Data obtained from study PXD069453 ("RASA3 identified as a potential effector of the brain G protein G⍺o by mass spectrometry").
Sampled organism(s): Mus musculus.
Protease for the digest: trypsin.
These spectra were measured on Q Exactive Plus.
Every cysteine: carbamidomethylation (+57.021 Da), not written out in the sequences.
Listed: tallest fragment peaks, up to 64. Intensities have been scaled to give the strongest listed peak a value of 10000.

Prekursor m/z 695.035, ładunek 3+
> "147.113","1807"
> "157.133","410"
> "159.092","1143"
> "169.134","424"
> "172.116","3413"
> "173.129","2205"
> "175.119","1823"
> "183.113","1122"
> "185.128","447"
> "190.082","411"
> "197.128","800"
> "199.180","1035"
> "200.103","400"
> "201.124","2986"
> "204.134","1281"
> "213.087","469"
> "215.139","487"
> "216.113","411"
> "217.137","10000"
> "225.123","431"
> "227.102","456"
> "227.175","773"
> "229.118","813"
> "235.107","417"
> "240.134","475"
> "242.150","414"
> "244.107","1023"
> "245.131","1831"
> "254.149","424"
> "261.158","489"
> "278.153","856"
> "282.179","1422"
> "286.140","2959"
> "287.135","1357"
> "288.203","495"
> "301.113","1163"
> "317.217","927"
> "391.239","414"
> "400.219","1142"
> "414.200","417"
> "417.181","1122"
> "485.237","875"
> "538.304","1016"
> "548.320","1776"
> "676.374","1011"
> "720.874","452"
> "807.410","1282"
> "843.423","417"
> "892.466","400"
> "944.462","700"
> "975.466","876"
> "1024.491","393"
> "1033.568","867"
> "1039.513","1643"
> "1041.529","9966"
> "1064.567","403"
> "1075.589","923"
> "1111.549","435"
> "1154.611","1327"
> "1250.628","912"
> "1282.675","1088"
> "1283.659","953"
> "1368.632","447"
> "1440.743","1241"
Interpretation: MIGDILSAQLPHMQPYIR
Est. probability: 99%
Monoisotopic mass: 2082.0754 Da
Matched intensity: 61%
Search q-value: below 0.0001
From protein: Intersectin-1 (Itsn1, Q9Z0R4)
Organism: Mus musculus
Neutral mass: 2082.083 Da
Peak annotations:
> "147.113","1807" unknown
> "157.133","410" unknown
> "159.092","1143" unknown
> "169.134","424" unknown
> "172.116","3413" unknown
> "173.129","2205" int. LS-CO
> "175.119","1823" y1
> "183.113","1122" int. LS-H2O
> "185.128","447" unknown
> "190.082","411" unknown
> "197.128","800" unknown
> "199.180","1035" int. IL-CO
> "200.103","400" int. AQ
> "201.124","2986" int. LS
> "204.134","1281" unknown
> "213.087","469" unknown
> "215.139","487" unknown
> "216.113","411" unknown
> "217.137","10000" a2
> "225.123","431" unknown
> "227.102","456" unknown
> "227.175","773" int. IL
> "229.118","813" int. DI
> "235.107","417" unknown
> "240.134","475" unknown
> "242.150","414" int. QL
> "244.107","1023" unknown
> "245.131","1831" b2
> "254.149","424" unknown
> "261.158","489" unknown
> "278.153","856" unknown
> "282.179","1422" unknown
> "286.140","2959" int. IGD
> "287.135","1357" int. SAQ
> "288.203","495" y2
> "301.113","1163" unknown
> "317.217","927" unknown
> "391.239","414" unknown
> "400.219","1142" int. LSAQ
> "414.200","417" unknown
> "417.181","1122" b4
> "485.237","875" unknown
> "538.304","1016" unknown
> "548.320","1776" y4
> "676.374","1011" y5
> "720.874","452" y12²⁺
> "807.410","1282" y6
> "843.423","417" unknown
> "892.466","400" unknown
> "944.462","700" unknown
> "975.466","876" unknown
> "1024.491","393" y8-NH3
> "1033.568","867" unknown
> "1039.513","1643" unknown
> "1041.529","9966" y8
> "1064.567","403" unknown
> "1075.589","923" unknown
> "1111.549","435" unknown
> "1154.611","1327" y9
> "1250.628","912" unknown
> "1282.675","1088" y10
> "1283.659","953" unknown
> "1368.632","447" unknown
> "1440.743","1241" y12